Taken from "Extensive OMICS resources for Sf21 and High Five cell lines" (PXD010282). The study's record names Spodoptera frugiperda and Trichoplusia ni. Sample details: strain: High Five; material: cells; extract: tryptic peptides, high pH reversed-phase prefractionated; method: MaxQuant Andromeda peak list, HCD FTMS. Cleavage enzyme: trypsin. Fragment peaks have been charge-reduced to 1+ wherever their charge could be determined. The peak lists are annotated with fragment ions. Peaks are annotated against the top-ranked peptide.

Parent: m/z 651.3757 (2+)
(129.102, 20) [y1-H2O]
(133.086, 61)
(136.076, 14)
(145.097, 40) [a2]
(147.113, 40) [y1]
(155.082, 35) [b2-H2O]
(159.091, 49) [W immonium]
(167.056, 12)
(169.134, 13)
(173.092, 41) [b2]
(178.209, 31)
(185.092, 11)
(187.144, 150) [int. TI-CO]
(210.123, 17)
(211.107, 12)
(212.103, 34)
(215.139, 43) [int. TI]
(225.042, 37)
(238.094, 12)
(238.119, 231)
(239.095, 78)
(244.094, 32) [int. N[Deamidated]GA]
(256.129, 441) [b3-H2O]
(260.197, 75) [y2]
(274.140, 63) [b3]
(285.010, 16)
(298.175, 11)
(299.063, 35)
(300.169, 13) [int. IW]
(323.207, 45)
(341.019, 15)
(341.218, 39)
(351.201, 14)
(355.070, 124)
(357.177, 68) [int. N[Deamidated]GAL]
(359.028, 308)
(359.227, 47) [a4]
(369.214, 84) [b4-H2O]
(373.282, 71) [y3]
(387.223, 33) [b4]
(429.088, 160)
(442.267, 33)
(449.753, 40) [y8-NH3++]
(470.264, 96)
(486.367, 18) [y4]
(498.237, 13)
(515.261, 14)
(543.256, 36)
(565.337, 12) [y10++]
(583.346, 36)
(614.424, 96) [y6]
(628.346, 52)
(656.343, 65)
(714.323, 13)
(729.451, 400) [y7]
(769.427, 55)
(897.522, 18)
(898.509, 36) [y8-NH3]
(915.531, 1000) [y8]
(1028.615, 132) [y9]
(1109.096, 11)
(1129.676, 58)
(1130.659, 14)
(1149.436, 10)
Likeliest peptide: ATTIWN[Deamidated]GALILK, 99%
Molecular formula: C61H100N14O17; Error: -1.7 ppm; Matched intensity: 62%; Backbone bonds with an ion: 9 of 11; Precursor neutral mass: 1300.737 Da; Order not shown by the fragments: A1-T2, G7-A8